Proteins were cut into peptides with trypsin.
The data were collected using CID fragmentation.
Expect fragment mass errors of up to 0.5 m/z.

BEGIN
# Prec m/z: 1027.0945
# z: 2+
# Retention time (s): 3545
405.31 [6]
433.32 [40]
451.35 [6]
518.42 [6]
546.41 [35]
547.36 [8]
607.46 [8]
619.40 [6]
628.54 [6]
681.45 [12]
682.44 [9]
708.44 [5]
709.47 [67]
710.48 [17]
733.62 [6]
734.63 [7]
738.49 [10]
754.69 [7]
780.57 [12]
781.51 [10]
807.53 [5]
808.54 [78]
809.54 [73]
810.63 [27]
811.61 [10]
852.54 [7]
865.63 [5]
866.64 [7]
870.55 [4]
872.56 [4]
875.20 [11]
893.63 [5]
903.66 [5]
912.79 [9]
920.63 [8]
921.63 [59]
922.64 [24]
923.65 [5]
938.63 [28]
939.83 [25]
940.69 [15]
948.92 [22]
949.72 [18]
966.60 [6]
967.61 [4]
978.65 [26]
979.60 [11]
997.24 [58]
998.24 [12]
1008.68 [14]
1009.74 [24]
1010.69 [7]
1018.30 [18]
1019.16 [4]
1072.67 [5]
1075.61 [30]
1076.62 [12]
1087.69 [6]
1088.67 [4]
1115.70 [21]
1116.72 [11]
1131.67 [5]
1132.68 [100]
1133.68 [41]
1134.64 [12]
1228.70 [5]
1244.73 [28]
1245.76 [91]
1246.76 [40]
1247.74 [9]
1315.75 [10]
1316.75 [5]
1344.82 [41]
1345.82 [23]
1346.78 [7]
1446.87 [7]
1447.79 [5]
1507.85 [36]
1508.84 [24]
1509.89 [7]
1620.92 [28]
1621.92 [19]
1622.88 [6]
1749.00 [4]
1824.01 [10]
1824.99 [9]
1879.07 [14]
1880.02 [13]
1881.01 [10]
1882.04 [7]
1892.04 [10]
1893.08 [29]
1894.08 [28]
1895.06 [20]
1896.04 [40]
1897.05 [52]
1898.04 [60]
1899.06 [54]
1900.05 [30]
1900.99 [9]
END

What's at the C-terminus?
The residue is arginine (R).

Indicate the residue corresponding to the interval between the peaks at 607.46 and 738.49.
For a gap of 131.03, the match is methionine (M), with residue mass 131.04.

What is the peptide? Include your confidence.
{"[+304.2071]-QLYVLGHEAMK[+304.2071]R": "high, 99%"}

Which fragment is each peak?
607.46 is y2 | 738.49 is y3 | 809.54 is y4 | 938.63 is y5 | 1075.61 is y6 | 1132.68 is y7 | 1245.76 is y8 | 1344.82 is y9 | 1507.85 is y10 | 754.69 is y10^2+ | 1620.92 is y11 | 433.32 is b1 | 546.41 is b2 | 709.47 is b3 | 808.54 is b4 | 921.63 is b5 | 978.65 is b6 | 1115.70 is b7 | 1244.73 is b8 | 1315.75 is b9 | 1446.87 is b10 | 1879.07 is b11 | 920.63 is y5-18 | 1228.70 is y8-17 | 903.66 is b5-18 | 405.31 is a1 | 518.42 is a2 | 681.45 is a3 | 780.57 is a4 | 893.63 is a5 | 1087.69 is a7 | 1018.30 is precursor-18^2+ | 547.36 is b2 13C | 710.48 is b3 13C | 810.63 is y4 13C | 922.64 is b5 13C | 979.60 is b6 13C | 1076.62 is y6 13C | 1116.72 is b7 13C | 1133.68 is y7 13C | 1246.76 is y8 13C | 1316.75 is b9 13C | 1345.82 is y9 13C | 1447.79 is b10 13C | 1508.84 is y10 13C | 1621.92 is y11 13C | 1880.02 is b11 13C

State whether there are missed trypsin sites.
missed=1; after K11.

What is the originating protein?
Ubiquitin-like modifier-activating enzyme 1 (UBA1, P22314), residues 58 to 69.